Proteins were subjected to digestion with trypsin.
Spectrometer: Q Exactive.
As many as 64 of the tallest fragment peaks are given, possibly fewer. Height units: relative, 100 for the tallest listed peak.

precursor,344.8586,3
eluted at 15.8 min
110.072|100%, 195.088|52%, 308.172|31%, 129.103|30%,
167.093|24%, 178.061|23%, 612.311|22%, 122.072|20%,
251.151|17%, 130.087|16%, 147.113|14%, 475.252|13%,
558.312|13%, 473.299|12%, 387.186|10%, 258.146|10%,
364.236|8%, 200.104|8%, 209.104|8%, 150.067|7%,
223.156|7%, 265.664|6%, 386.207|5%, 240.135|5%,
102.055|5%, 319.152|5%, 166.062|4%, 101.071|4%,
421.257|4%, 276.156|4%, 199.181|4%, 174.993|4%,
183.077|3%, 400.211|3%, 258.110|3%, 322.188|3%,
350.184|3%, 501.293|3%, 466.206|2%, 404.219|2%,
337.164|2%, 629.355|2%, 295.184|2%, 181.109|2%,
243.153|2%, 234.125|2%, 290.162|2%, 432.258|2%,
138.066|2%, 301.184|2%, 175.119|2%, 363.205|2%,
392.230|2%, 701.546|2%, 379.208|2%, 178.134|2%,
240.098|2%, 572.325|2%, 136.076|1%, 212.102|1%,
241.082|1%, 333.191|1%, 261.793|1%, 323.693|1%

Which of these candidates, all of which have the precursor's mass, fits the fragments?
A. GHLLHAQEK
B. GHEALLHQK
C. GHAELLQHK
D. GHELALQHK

A

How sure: near certain
Labelled peaks: 101.071 [imm Q], 102.055 [imm E], 110.072 [imm H], 129.103 [y1-H2O], 130.087 [y1-NH3], 147.113 [y1], 167.093 [a2], 181.109 [internal-HA-CO], 195.088 [b2], 200.104 [internal-AQ], 209.104 [internal-HA], 223.156 [internal-HL-CO], 240.098 [internal-QE-H2O], 251.151 [internal-HL], 258.110 [internal-QE], 258.146 [y2-H2O], 276.156 [y2], 290.162 [b3-H2O], 308.172 [b3], 322.188 [internal-LHA], 337.164 [internal-HAQ], 363.205 [y6 2+], 364.236 [internal-HLL], 379.208 [b7 2+], 386.207 [y3-H2O], 387.186 [y3-NH3], 404.219 [y3], 421.257 [b4], 466.206 [internal-HAQE], 475.252 [y4], 501.293 [internal-HLLH], 558.312 [b5], 612.311 [y5], 629.355 [b6]